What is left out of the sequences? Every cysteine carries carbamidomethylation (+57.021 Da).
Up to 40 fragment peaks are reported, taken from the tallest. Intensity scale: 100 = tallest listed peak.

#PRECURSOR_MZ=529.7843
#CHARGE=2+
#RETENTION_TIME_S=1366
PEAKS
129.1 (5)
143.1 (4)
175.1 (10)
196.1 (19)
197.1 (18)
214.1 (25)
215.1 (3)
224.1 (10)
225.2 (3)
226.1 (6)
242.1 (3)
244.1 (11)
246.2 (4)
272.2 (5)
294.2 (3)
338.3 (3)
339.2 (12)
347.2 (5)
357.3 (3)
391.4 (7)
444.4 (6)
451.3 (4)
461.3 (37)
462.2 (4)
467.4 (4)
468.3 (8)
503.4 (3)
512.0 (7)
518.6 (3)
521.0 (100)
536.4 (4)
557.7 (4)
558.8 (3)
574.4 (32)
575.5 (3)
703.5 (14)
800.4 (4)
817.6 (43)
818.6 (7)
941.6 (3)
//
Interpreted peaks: y1 +R (175.1) | y2 +A (246.2) | y3 +T (347.2) | y4 +N (461.3) | y5 +I (574.4) | y6 +E (703.5) | y7 +N (817.6) | b2 +QI (242.1) | y7-NH3 (800.4) | b2-H2O (224.1) | b3-H2O (338.3) | b3-NH3 (339.2) | b4-NH3 (468.3) | a2 (214.1) | parent-H2O(2+) (521.0) | y4 iso1 (462.2) | y5 iso1 (575.5) | y7 iso1 (818.6)
Shortlist:
- QINEINTAR, 99%
PTMs: none
Elemental formula: C43H75N15O16
Calculated monoisotopic mass: 1057.5516 Da
Error: +2.3 ppm
Intensity explained: 72%
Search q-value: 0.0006
Observed mass: 1057.554 Da

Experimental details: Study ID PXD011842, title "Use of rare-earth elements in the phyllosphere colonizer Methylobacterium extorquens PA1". Organism of origin: Methylorubrum extorquens PA1. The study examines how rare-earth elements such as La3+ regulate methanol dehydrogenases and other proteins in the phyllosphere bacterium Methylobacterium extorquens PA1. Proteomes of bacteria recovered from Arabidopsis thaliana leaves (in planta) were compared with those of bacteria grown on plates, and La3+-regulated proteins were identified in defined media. Experimental condition: strain: PA1; material: bacterial cells. Digest: trypsin. MS/MS on Orbitrap Fusion, fragmentation by HCD. Fragment masses are of low resolution, good to about 0.5 m/z.